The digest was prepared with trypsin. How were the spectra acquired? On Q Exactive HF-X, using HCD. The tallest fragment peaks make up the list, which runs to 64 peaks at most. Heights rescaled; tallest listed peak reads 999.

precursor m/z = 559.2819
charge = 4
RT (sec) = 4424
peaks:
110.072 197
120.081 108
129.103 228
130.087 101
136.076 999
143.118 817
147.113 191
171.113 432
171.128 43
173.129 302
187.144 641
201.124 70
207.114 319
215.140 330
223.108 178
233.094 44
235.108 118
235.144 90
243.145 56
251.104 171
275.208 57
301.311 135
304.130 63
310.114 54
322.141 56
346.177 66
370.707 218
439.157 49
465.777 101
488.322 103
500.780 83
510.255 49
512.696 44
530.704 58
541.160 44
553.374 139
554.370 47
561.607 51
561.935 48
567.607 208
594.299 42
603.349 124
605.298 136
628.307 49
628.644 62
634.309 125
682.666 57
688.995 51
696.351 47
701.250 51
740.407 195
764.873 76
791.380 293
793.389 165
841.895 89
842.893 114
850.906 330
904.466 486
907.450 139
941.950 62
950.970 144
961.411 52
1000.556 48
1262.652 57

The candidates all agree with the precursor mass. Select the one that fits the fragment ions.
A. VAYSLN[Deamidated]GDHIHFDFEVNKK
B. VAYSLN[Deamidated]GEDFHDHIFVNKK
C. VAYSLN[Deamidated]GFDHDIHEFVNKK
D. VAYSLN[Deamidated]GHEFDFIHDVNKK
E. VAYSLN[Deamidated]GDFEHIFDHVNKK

Candidate D. The counts of b and y ions that match are 13 for A, 15 for B, 13 for C, 20 for D and 17 for E.

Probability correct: 98%
Ion assignments:
147.113 → y1 +K
275.208 → y2 +K
488.322 → y4 +VN
603.349 → y5 +D
740.407 → y6 +H
370.707 → y6(2+)
1000.556 → y8 +FI
500.780 → y8(2+)
1262.652 → y10 +FD
696.351 → y11(2+) +E
764.873 → y12(2+) +H
510.255 → y12(3+)
793.389 → y13(2+) +G
850.906 → y14(2+) +N[Deamidated]
567.607 → y14(3+)
907.450 → y15(2+) +L
605.298 → y15(3+)
950.970 → y16(2+) +S
634.309 → y16(3+)
171.113 → b2 +VA
129.103 → y1-18
130.087 → y1-17
841.895 → y14-18(2+)
941.950 → y16-18(2+)
143.118 → a2
173.129 → int. SL-28
201.124 → int. SL
207.114 → int. AY-28
223.108 → int. YS-28
233.094 → int. YS-18
235.108 → int. AY
243.145 → int. NK
251.104 → int. YS
304.130 → int. AYS-18
310.114 → int. N[Deamidated]GH
322.141 → int. AYS
439.157 → int. N[Deamidated]GHE
110.072 → immonium H
120.081 → immonium F
136.076 → immonium Y